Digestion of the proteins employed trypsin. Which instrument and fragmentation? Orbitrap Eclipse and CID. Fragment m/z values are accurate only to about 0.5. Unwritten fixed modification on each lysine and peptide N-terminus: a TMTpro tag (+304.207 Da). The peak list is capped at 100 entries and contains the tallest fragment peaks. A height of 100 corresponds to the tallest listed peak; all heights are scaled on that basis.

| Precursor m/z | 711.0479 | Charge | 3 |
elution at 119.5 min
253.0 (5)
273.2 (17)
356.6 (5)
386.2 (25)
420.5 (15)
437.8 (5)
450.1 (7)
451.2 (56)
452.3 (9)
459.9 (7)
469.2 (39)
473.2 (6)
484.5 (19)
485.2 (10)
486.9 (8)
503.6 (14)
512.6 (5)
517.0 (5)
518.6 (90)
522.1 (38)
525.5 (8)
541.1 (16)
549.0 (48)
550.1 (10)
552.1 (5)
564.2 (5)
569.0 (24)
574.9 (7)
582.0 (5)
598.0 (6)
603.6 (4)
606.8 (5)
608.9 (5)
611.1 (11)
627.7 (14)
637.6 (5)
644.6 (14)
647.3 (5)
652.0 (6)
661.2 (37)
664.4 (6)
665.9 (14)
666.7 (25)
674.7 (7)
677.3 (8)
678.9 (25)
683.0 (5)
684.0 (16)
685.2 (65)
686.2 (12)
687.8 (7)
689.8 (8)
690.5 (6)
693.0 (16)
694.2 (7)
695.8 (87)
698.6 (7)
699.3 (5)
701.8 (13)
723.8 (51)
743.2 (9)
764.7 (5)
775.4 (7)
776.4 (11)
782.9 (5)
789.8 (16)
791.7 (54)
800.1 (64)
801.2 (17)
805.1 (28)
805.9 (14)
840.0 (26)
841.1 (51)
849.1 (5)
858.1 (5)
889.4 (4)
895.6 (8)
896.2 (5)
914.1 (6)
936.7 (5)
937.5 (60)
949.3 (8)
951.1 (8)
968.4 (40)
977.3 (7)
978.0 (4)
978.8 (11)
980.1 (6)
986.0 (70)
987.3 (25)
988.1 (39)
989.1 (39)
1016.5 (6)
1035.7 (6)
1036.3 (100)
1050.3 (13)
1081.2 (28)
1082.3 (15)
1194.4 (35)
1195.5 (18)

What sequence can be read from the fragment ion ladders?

Precursor: m/z 711.0479; charge: 3+; neutral mass: 2130.122 Da.

y series | from C-terminus | start H2O + H+ (19.018):
y1 451.2: +432.2 = K(+304.21)
y2 522.1: +70.9 = A
y3 685.2: +163.1 = Y
y4 800.1: +114.9 = D
y5 937.5: +137.4 = H
y6 1050.3: +112.8 = L/I
Last y -> MH+ (whole peptide): 1080.8 = an unassigned stretch

The b ions, taken from the N-terminus, build up from a proton (1.007):
b2 549.0: +548.0 = a gap that could be D + E, or F + P, or L/I + M, or M(+15.99) + P, after taking off the terminal +304.21
b4 840.0: +291.0 = a gap that could be Q + Y
b5 968.4: +128.4 = Q
b6 1081.2: +112.8 = L/I
b7 1194.4: +113.2 = L/I

Putting the steps together: [548.0 Da][291.0 Da]QLLHDYAK. This is not a full sequence. Any L could be I.

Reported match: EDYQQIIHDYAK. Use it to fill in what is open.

(+304.21)-ED accounts for the 548.0 gap (calc. 548.277).
YQ accounts for the 291.0 gap (calc. 291.122).
The peptide's calculated mass is 2130.124 Da.

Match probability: 99%
Explained peaks: y3 at 685.2, y4 at 800.1, y5 at 937.5, y1 at 451.2, y10++ at 791.7, b11++ at 841.1, b9++ at 723.8, b2 at 549.0, b5 at 968.4, y5++ at 469.2, y2 at 522.1, b7 at 1194.4, b6 at 1081.2, b10++ at 805.1, b4 at 840.0, b8++ at 666.7, b7 isotope at 1195.5, y4 isotope at 801.2, b6++ at 541.1, a3 at 684.0, b6 isotope at 1082.3, y6 at 1050.3, y3 isotope at 686.2, b2 isotope at 550.1, y1 isotope at 452.3